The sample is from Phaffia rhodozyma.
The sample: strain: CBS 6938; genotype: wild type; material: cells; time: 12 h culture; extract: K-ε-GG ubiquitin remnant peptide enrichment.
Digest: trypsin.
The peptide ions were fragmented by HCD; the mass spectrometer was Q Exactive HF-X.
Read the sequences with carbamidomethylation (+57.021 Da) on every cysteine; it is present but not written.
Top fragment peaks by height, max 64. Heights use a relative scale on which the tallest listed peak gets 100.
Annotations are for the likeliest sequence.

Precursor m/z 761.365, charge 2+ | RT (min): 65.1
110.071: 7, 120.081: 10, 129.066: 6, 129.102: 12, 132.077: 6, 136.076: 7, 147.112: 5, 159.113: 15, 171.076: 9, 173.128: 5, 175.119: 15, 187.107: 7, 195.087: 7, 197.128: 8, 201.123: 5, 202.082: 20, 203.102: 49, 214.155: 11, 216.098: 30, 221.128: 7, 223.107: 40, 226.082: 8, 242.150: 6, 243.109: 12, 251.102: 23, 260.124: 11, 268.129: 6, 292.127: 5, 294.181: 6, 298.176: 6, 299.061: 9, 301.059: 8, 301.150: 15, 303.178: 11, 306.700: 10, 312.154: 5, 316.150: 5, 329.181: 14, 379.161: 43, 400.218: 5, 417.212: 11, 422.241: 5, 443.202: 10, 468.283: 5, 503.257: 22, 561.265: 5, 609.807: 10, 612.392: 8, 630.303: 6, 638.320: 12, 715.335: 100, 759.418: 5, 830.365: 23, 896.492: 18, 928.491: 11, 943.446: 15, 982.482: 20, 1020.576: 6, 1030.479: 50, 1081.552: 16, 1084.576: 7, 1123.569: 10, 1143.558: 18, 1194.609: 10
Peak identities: [(175.119, "y1+ +R"), (303.178, "y2+ +Q"), (503.257, "y4+ +AE"), (715.335, "y6+ +PD"), (830.365, "y7+ +D"), (943.446, "y8+ +L"), (1030.479, "y9+ +S"), (1143.558, "y10+ +I"), (251.102, "b2+ +SY"), (379.161, "b3+ +Q"), (561.265, "b5-H2O+"), (223.107, "a2+"), (173.128, "internal-IS-CO"), (201.123, "internal-IS"), (214.155, "internal-QI-CO"), (242.150, "internal-QI"), (292.127, "internal-YQ"), (316.150, "internal-SLD"), (329.181, "internal-QIS"), (136.076, "Imm-Y")]
Possible sequences:
1) SYQISLDPDAEQR	0.99
Formula: C64H100N18O25
Share of listed intensity explained: 47%
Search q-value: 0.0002
Source protein: NADH-ubiquinone oxidoreductase 78 kDa subunit, mitochondrial (A0A0F7SNQ9)
Location: 729-741
Taxon: Phaffia rhodozyma
Order taken from the database: S1-Y2, P8-D9, A10-E11